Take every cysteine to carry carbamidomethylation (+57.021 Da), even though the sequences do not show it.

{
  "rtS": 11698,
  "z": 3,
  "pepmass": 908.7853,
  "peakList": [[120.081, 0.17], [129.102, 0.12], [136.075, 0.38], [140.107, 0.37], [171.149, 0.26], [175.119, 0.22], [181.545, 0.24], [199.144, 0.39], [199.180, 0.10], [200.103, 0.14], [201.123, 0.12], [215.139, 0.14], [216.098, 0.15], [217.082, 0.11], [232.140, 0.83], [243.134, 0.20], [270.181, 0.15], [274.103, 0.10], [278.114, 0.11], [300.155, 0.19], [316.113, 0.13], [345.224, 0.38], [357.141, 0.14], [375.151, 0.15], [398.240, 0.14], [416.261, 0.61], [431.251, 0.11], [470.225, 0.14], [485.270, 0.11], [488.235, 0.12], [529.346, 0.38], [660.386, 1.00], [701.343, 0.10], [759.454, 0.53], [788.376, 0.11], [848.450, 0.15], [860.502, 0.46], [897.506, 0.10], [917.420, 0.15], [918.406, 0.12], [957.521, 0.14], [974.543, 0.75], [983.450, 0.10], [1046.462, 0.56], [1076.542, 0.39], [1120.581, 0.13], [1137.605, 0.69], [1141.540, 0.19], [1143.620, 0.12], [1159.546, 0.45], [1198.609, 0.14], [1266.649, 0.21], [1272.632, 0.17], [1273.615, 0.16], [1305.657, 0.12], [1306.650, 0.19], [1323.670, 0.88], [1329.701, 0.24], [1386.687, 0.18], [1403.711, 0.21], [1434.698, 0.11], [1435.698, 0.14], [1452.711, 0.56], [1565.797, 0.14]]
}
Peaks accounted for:
175.119  y1
232.140  y2
345.224  y3
416.261  y4
529.346  y5
660.386  y6
759.454  y7
860.502  y8
974.543  y9
1137.605  y10
1266.649  y11
1323.670  y12
1452.711  y13
1565.797  y14
199.144  b2
270.181  b3
398.240  b4
485.270  b5
701.343  b7
788.376  b8
917.420  b9
1046.462  b10
1159.546  b11
1272.632  b12
957.521  y9-NH3
1120.581  y10-NH3
1305.657  y12-H2O
1306.650  y12-NH3
1434.698  y13-H2O
1435.698  y13-NH3
1141.540  b11-H2O
171.149  a2
200.103  internal AQ
201.123  internal TV
215.139  internal EI-CO
216.098  internal QS
217.082  internal TN[+0.9840]
243.134  internal EI
278.114  internal YN
300.155  internal IEG
316.113  internal EGE
136.075  Imm-Y
Ranked matches:
  VVAQSTN[+0.9840]SEEIIEGEYNTVMLAIGR [highly likely, 95%]
PTMs: deamidation on N7; Error: +0.6 ppm; Explained intensity: 78%; Protein: Thioredoxin reductase 1, cytoplasmic (TXNRD1, Q16881); Species: Homo sapiens; Order not fixed by the main ion series: T6-N7

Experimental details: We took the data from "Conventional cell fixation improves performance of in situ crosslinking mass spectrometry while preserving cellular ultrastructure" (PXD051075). The study's record names Escherichia coli and Homo sapiens. The sample: strain: A549; material: cells; treatment: no fixation; dose: 1 mM labeling reagent; time: 30 min labeling; medium: Ham's F-12K with 10% FBS. The protease used was trypsin. Peptides were fragmented with HCD and the spectra were recorded on Orbitrap Eclipse.